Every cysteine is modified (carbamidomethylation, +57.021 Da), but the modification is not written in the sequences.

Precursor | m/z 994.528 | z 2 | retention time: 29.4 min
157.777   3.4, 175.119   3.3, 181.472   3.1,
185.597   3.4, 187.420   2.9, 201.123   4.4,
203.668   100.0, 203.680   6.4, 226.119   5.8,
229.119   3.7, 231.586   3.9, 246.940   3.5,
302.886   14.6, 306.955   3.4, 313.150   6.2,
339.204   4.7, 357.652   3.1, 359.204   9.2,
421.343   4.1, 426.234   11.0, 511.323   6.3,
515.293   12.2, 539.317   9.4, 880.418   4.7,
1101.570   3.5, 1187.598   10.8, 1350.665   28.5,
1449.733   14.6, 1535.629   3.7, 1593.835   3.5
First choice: not identified

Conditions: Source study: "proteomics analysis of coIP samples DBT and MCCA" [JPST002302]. The sample was prepared from Mus musculus. Enzyme: trypsin. Instrument = Q Exactive; fragmentation = HCD.